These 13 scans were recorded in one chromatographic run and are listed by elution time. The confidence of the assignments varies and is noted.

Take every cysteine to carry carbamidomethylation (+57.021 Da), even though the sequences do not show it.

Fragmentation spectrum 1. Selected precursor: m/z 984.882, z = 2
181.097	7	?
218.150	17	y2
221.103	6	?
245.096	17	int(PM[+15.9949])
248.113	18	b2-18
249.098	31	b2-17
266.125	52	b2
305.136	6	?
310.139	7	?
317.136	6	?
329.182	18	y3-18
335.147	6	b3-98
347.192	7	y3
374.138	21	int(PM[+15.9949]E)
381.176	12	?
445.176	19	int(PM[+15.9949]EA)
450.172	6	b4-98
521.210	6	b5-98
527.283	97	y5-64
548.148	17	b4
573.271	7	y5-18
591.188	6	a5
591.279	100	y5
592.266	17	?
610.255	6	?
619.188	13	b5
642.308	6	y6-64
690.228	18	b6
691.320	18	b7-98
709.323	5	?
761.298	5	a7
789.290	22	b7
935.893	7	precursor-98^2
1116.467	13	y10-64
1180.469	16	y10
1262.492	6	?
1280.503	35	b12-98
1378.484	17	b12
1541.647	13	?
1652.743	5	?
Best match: HQS[+79.9663]DAAVSEEEDPM[+15.9949]EAK, probability 98%
Calculated monoisotopic mass: 1967.7456 Da
From protein: Uncharacterized protein (LMXM_32_2440, E9B483)

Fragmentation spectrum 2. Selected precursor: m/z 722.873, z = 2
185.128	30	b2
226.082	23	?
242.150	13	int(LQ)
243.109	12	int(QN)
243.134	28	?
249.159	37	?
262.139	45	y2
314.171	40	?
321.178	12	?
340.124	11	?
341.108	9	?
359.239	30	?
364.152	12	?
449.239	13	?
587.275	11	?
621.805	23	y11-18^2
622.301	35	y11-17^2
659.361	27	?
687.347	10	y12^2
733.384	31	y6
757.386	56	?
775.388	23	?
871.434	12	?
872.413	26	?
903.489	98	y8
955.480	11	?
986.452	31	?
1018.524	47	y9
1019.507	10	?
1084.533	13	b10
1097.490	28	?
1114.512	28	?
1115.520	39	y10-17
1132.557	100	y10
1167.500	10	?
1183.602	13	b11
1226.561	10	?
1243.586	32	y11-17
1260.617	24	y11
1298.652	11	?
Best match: ALQNN[+0.9840]GLSREVDK, probability 99%
Calculated monoisotopic mass: 1443.7318 Da
From protein: Uncharacterized protein (LMXM_29_3680, E9B1E2)

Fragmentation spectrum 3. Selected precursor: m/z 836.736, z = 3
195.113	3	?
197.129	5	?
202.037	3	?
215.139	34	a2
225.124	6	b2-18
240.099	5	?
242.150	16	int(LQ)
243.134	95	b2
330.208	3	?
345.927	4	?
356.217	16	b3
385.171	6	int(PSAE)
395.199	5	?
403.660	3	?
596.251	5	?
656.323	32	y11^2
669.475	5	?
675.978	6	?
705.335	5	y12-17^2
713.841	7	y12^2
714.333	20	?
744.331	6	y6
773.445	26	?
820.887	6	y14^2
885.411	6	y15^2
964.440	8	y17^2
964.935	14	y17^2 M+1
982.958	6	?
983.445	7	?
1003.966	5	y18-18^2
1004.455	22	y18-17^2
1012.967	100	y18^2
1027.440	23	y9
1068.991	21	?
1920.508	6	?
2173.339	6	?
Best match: IELQPSAEVDDRKPGESESHER, probability 90%
Calculated monoisotopic mass: 2507.1888 Da
From protein: Uncharacterized protein (LMXM_27_1100, E9AZ12)

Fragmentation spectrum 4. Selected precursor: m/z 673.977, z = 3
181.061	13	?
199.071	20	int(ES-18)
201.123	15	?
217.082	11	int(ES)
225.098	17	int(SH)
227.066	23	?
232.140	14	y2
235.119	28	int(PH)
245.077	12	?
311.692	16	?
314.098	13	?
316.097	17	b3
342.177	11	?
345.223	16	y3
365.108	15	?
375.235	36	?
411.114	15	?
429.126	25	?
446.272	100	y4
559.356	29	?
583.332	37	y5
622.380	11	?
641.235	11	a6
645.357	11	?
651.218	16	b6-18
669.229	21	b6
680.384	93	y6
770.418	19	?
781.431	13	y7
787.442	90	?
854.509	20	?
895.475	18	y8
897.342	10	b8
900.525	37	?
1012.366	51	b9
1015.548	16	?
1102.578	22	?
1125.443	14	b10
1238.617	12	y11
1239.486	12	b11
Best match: SN[-17.0265]MESHLDDLNTPHTIGR, probability 70%

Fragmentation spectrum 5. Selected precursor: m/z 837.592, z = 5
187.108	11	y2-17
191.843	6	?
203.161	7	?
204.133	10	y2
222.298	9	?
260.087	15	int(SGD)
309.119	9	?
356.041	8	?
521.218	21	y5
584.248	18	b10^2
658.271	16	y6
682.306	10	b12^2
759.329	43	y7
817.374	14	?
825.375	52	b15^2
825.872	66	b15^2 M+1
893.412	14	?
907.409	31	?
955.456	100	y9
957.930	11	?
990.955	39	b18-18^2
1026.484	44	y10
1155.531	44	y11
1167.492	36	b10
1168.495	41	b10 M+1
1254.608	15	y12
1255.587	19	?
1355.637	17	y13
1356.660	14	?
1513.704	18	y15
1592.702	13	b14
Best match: GCNLEHRDGQPVTQGYVSVASGDLEGTTVEAPVTHDSDGK as its M+1 isotope, probability 90%
Calculated monoisotopic mass: 4181.9196 Da
From protein: C2 domain-containing protein (LMXM_14_1440, E9APZ2)

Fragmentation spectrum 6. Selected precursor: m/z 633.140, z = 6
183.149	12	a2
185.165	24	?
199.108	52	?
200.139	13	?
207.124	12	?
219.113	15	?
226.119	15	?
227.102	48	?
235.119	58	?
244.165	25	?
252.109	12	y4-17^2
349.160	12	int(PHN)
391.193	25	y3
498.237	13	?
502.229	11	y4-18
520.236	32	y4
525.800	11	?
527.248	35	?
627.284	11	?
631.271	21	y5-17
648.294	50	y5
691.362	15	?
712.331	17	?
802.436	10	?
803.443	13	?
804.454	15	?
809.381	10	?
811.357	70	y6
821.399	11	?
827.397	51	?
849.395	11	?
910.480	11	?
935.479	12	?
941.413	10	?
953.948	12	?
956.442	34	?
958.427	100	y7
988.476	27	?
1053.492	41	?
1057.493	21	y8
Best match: LPEPHNLQDLSERLEDDRSPQQHVFYQESER as its M+2 isotope, probability 40%; LPEPHN[+0.9840]LQDLSERLEDDRSPQQHVFYQESER as its M+1 isotope, probability 10%

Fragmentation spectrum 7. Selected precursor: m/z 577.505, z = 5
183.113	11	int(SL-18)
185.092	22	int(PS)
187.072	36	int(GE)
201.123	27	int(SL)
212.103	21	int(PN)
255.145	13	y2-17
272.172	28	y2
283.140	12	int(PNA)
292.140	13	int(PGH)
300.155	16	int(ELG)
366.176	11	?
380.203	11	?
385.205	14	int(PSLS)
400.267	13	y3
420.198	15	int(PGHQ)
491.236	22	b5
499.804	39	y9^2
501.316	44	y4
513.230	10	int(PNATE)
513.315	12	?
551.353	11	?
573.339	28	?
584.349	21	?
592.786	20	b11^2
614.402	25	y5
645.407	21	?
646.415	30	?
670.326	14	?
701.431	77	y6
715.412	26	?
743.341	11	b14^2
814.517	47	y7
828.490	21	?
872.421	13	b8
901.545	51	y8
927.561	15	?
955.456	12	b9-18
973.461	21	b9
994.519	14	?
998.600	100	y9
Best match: APGHQPFHTPNATELGEVPSLSLTKPR as its M+2 isotope, probability 98%
Calculated monoisotopic mass: 2880.4882 Da
From protein: Uncharacterized protein (LMXM_26_2250, E9AYK5)

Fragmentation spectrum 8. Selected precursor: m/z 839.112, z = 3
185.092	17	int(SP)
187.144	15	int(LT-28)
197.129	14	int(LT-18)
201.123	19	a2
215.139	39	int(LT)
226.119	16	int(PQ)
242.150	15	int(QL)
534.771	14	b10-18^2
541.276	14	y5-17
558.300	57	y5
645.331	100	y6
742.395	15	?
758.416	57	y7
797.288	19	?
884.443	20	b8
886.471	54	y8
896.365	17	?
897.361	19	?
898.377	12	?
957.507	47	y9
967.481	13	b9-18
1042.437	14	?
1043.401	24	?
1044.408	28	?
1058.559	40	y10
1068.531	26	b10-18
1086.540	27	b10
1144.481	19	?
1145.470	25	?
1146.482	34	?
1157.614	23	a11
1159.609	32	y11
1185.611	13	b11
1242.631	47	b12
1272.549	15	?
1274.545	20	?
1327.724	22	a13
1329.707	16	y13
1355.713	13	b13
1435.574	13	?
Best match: VELERDAATTVGLTTAQLSPQSAR as its M+1 isotope, probability 90%
Calculated monoisotopic mass: 2513.3085 Da
From protein: Non-specific serine/threonine protein kinase (LMXM_16_1340, E9AQU5)

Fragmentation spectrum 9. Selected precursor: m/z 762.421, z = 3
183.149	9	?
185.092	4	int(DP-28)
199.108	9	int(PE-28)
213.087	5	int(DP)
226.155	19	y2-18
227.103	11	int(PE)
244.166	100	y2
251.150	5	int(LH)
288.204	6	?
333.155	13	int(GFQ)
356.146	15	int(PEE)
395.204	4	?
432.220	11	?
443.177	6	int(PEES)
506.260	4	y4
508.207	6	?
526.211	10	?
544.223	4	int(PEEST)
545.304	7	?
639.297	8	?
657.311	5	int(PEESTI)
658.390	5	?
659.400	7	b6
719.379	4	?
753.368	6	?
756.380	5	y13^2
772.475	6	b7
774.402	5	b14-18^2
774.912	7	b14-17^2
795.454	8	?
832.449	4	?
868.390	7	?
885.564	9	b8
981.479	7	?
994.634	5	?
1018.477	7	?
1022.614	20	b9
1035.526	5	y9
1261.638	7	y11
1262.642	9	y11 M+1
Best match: KVGFQVLLHPEESTIVFDPK as its M+2 isotope, probability 90%
Calculated monoisotopic mass: 2282.2311 Da
From protein: Dynein heavy chain (LMXM_26_1020, E9AY81)

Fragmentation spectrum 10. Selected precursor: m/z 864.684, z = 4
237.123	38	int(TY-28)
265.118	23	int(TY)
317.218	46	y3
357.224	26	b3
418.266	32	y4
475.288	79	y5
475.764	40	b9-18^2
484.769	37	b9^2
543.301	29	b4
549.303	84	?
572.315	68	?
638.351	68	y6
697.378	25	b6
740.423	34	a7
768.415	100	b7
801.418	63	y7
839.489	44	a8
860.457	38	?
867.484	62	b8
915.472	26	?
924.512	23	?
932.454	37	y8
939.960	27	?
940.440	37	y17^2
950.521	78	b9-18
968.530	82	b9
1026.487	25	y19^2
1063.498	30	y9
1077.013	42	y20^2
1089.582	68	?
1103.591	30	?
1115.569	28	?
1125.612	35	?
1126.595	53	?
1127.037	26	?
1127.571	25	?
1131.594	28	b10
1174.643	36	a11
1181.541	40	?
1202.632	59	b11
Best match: SLRWPGAVTYAVTTAGRPGASYQMMYYGTGLK as its M+2 isotope, probability 99%
Calculated monoisotopic mass: 3452.7010 Da
From protein: Flagellar radial spoke protein-like (LMXM_08_29_0660, E9AM12)

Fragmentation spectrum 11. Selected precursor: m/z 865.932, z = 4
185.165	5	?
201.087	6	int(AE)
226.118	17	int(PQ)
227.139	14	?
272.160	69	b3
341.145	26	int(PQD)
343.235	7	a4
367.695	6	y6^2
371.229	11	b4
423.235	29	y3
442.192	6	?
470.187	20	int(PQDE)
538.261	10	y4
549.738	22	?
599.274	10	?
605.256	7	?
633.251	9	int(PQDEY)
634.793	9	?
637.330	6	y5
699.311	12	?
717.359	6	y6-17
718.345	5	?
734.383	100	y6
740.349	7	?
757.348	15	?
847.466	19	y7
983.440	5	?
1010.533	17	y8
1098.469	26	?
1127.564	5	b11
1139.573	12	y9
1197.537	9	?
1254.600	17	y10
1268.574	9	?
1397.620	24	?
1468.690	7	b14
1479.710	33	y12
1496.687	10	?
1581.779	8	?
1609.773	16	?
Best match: SALVPSASREEPEDVAEVLPQDEYIPVDTFR as its M+2 isotope, probability 90%
Calculated monoisotopic mass: 3457.6889 Da
From protein: Uncharacterized protein (LMXM_34_3720, E9B6Q0)

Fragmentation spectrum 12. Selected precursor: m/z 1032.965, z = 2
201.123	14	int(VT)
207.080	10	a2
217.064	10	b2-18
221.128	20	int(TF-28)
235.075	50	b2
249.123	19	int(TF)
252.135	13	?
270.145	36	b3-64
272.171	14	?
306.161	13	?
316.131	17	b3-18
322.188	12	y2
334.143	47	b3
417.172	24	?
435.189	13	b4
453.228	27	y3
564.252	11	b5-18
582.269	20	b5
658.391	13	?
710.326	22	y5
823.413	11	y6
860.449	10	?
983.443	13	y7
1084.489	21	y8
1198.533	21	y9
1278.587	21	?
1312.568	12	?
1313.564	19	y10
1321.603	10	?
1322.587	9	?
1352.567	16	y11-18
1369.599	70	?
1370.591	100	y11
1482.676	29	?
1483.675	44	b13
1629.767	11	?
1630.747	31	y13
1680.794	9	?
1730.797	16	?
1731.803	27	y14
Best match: M[+15.9949]SVTFIGN[+0.9840]NTCIQEMFR, probability 70%; M[+15.9949]SVTFIGNNTCIQEMFR as its M+1 isotope, probability 20%

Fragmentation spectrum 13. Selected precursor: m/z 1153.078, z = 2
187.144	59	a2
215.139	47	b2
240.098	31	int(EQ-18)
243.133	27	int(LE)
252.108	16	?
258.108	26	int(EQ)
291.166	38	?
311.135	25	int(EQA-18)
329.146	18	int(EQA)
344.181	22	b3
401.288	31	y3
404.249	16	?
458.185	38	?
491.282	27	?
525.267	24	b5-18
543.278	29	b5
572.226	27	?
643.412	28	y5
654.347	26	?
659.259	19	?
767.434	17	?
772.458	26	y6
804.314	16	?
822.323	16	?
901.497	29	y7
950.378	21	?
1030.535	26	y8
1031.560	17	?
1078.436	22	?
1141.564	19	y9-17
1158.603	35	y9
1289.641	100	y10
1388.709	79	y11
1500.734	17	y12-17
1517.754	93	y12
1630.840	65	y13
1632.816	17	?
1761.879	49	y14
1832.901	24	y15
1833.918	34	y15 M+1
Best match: TLEQAMLEVMQEEELELLR as its M+1 isotope, probability 99%
Calculated monoisotopic mass: 2303.1389 Da
From protein: Radial spoke protein 3 (LMXM_27_0520, E9AYV3)

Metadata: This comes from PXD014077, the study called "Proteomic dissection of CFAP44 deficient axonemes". Sample source (organism): Leishmania mexicana MHOM/GT/2001/U1103. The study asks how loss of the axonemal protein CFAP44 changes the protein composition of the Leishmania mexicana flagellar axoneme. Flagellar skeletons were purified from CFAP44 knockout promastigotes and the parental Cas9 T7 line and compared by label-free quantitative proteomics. The sample: strain: MHOM/GT/2001/U1103 Cas9 T7; material: flagellar skeletons (axonemes) of promastigotes; genotype: parental (Cas9 T7); extract: detergent- and salt-insoluble flagellar skeleton fraction. Digestion enzyme: trypsin. Mass spectrometer Q Exactive, fragmentation HCD.